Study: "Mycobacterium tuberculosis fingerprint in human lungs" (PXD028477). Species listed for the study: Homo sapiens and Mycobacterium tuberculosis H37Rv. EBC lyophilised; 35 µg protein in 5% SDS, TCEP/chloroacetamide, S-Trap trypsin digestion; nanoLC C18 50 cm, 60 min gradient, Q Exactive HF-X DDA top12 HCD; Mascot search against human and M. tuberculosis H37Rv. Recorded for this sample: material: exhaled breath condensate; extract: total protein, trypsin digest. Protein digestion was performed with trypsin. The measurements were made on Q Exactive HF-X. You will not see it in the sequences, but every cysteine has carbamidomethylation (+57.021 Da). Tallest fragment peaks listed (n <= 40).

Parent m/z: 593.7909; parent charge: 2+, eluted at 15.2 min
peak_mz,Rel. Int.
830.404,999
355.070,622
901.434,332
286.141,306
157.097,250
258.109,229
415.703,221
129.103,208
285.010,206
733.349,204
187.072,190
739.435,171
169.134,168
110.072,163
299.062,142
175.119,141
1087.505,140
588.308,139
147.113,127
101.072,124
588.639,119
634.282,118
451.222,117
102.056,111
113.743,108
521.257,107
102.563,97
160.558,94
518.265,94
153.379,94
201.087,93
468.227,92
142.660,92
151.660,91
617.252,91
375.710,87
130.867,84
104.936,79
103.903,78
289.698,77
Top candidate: VGEAPVNSEER
How sure: 0.99
Monoisotopic mass: 1185.5626 Da | Precursor error: +3.9 ppm | Share of listed intensity explained: 54% | Bonds covered: 7 of 10 | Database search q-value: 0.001 | Measured neutral mass: 1185.567 Da | Residues the ladder does not order: N7-E10
Annotated peaks:
- E immonium, 102.056
- a2, 129.103
- b2, 157.097
- y1, 175.119
- int GE, 187.072
- int EA, 201.087
- int GEA, 258.109
- b3, 286.141
- y7++, 415.703
- y8++, 451.222
- y5-NH3, 617.252
- y5, 634.282
- y6, 733.349
- y7, 830.404
- y8, 901.434
- y10, 1087.505